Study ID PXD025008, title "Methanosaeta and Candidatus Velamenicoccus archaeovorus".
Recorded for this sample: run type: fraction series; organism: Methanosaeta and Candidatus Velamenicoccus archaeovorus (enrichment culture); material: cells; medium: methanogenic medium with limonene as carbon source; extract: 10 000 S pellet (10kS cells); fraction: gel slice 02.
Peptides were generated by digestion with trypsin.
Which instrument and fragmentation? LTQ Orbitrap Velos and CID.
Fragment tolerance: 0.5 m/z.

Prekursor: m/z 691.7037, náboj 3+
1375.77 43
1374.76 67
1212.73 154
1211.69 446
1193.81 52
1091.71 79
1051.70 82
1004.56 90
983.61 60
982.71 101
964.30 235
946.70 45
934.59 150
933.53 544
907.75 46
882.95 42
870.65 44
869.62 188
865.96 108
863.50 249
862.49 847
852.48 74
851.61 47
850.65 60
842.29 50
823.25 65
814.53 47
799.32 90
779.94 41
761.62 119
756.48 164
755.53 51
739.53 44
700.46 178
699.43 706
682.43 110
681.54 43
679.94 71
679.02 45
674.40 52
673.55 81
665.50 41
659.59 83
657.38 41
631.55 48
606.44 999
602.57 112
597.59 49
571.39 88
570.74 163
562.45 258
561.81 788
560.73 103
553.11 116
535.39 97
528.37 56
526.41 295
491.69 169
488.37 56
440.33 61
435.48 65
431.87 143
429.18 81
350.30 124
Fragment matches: 350.30 y6^2 | 429.18 b4 | 431.87 y7^2 | 488.37 y4 | 491.69 b9^2 | 526.41 b10-H2O^2 | 528.37 b5 | 535.39 b10^2 | 561.81 b11-H2O^2 | 570.74 b11^2 | 602.57 y5 or y11^2 | 606.44 b12^2 | 657.38 b6 | 659.59 y12^2 | 679.02 b13-H2O^2 | 682.43 y6-NH3 | 699.43 y6 | 700.46 y6 isotope | 756.48 b7 | 823.25 y15^2 | 850.65 b16^2 | 852.48 b8-NH3 | 862.49 y7 | 863.50 y7 isotope | 869.62 b8 | 870.65 b8 isotope | 933.53 y8 | 934.59 y8 isotope | 964.30 b18^2 | 982.71 b9 | 983.61 b9 isotope | 1004.56 y9 | 1091.71 y10 | 1211.69 b12 | 1212.73 b12 isotope | 1374.76 b13 | 1375.77 b13 isotope
Peptide: TNNVVEVILSAAYPNNNLK
Match probability: 99%
Calculated monoisotopic mass: 2072.0902 Da; Share of listed intensity explained: 80%; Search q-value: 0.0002; Neutral mass: 2072.089 Da; Order not shown by the fragments: T1-V4, P14-N15, N17-L18